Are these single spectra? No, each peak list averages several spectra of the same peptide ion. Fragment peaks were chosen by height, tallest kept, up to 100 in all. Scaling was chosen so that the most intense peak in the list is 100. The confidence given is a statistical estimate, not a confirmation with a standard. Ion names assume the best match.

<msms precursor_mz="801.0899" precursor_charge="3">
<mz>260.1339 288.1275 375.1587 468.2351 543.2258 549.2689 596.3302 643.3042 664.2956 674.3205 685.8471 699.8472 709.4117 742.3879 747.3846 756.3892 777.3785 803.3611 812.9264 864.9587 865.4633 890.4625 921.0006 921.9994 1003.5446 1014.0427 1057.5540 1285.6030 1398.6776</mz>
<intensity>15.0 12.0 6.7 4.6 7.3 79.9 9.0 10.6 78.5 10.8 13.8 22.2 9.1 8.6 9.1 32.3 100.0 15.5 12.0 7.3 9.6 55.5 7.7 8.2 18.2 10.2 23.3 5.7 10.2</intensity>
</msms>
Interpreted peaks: 549.2689 y5+, 664.2956 y6+ +D, 777.3785 y7+ +L, 890.4625 y8+ +I, 1003.5446 y9+ +L, 921.0006 y17++, 1014.0427 y18++ +W, 1057.5540 y19++ +S, 288.1275 b2+ +TW, 375.1587 b3+ +S, 674.3205 b5+ +WL, 803.3611 b6+ +E, 1285.6030 b11+, 643.3042 b11++, 1398.6776 b12+ +L, 699.8472 b12++, 756.3892 b13++ +L, 812.9264 b14++ +I, 543.2258 b4-H2O+, 747.3846 b13-H2O++, 260.1339 a2+, 468.2351 internal PEAGL
Candidate: TWSWLEKPEAGLLILDPYGGR
Assignment confidence: 0.99
Elemental formula: C113H169N27O31; Theoretical neutral mass: 2400.2478 Da; Order taken from the database: T1-W2, K7-G11, P17-R21

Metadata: The sample was sourced from Zea mays. Precursor fragmentation: CID.